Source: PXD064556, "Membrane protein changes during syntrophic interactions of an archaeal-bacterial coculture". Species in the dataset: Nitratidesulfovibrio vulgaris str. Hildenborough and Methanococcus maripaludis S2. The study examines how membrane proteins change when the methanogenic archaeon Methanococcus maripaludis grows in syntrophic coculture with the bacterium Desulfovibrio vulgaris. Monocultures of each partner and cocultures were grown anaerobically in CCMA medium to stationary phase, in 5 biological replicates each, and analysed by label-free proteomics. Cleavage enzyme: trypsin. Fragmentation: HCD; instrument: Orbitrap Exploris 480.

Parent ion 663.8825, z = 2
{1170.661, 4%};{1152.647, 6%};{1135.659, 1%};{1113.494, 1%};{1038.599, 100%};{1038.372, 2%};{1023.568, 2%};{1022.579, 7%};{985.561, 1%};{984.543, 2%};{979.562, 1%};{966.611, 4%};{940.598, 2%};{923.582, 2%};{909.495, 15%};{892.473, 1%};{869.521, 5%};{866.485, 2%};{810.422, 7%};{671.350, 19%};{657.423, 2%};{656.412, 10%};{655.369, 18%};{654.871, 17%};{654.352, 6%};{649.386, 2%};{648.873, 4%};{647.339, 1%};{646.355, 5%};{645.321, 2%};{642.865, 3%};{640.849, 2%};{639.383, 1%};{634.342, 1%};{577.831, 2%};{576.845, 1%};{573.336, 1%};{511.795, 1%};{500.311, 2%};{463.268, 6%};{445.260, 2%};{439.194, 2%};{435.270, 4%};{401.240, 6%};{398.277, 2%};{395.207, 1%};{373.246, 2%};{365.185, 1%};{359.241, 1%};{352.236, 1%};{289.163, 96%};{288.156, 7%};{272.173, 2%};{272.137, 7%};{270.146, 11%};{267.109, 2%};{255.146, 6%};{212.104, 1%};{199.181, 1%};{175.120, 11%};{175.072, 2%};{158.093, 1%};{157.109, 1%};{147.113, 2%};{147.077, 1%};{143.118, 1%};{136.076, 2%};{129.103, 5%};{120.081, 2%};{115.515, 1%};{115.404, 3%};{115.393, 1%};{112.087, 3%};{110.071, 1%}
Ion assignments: 112.087 imm. R-NH3; 147.077 a2; 157.109 y1-H2O; 158.093 y1-NH3; 175.072 b2; 175.120 y1; 270.146 b3-H2O; 272.137 y2-NH3; 288.156 b3; 289.163 y2; 373.246 a4; 401.240 b4; 500.311 b5; 511.795 y9-NH3^2; 576.845 y10^2; 639.383 b6-NH3; 654.871 p-H2O^2; 655.369 p-NH3^2; 656.412 b6; 671.350 y6; 810.422 y7-NH3; 909.495 y8-NH3; 1022.579 y9-NH3; 1038.599 b10; 1135.659 y10-NH3; 1152.647 b11
Assignment: SSLIVRPGLDNR, probability 0.99
Calculated mass: 1325.7415 Da | Share of listed intensity explained: 76% | Backbone bonds with an ion: 7 of 11 | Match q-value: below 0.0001